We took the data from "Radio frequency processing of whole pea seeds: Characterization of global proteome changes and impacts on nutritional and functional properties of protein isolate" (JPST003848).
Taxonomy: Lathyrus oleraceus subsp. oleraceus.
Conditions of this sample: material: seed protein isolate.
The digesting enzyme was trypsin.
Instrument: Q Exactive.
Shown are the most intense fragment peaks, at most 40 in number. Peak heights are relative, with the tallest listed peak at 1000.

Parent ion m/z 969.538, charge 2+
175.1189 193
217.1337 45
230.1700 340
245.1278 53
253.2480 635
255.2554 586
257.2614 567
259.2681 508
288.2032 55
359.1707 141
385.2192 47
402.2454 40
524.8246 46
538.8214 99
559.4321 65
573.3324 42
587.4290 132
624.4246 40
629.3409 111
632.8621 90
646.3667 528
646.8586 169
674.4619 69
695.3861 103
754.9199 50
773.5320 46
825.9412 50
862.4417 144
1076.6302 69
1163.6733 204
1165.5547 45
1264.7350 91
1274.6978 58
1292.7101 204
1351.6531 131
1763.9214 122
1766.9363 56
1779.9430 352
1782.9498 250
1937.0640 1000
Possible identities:
#1 [+229.1629]-K[+229.1629]SVSSESEPFNLR [0.99]
Calculated monoisotopic mass: 1937.0624 Da
Bond coverage: 10 of 12
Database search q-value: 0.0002
Peak assignments:
* 175.1189 = y1
* 230.1700 = whole tag
* 288.2032 = y2
* 359.1707 = PFN internal
* 385.2192 = y3-NH3
* 402.2454 = y3
* 538.8214 = b6 2+
* 559.4321 = a1
* 573.3324 = b7-H2O 2+
* 587.4290 = b1
* 629.3409 = y5-NH3
* 646.3667 = y5
* 646.8586 = b8 2+
* 674.4619 = b2
* 695.3861 = b9 2+
* 773.5320 = b3
* 825.9412 = b11 2+
* 862.4417 = y7
* 1076.6302 = b6
* 1163.6733 = b7
* 1165.5547 = y10
* 1274.6978 = b8-H2O
* 1292.7101 = b8
* 1351.6531 = y12